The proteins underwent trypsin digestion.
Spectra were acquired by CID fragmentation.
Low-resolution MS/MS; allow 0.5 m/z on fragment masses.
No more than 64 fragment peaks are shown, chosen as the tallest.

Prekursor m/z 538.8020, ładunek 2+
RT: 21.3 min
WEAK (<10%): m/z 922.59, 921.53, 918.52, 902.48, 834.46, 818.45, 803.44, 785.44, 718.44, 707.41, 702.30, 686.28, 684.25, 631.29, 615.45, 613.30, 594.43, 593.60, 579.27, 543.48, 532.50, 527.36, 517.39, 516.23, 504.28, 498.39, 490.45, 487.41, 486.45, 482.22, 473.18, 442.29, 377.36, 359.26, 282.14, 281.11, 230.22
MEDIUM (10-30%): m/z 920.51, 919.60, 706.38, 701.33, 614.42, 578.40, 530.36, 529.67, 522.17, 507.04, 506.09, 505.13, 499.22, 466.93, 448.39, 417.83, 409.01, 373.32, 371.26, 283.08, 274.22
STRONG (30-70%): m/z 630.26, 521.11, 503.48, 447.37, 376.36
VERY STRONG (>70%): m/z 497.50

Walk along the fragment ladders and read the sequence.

Given a precursor m/z of 538.8020 and a charge of 2+, the neutral mass equals 1075.589 Da.

Reading from the C-terminal end, the y series starts at water plus a proton (19.018):
y1 376.36: +357.34 = K(+229.16)
y2 447.37: +71.01 = A
y3 578.40: +131.03 = M
y4 706.38: +127.98 = Q
y5 834.46: +128.08 = Q
Remainder from the last y ion to MH+: 242.14 = possibly E + L/I, or N + Q

b ions read from the N-terminal end; the starting point is a proton (1.007):
b? 371.26: +370.25 = unidentified residues
b? 499.22: +127.96 = Q
b? 630.26: +131.04 = M
b? 701.33: +71.07 = A
What remains between the final b ion and the whole peptide (MH+, less water)? 357.26 = K(+229.16)

That gives {242.14}QQMAK[TMT6plex]; these steps do not settle the rest.

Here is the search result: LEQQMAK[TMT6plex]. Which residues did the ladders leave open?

242.14: LE, 242.127 by calculation
Calculated mass 1075.590 Da; observed 1075.589 Da.

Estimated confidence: 0.99
Ion assignments: 359.26: y1-17; 371.26: b3; 376.36: y1; 377.36: y1 13C; 417.83: y5^2; 447.37: y2; 448.39: y2 13C; 499.22: b4; 529.67: parent-18^2; 578.40: y3; 579.27: y3 13C; 613.30: b5-17; 630.26: b5; 631.29: b5 13C; 684.25: b6-17; 701.33: b6; 702.30: b6 13C; 706.38: y4; 707.41: y4 13C; 834.46: y5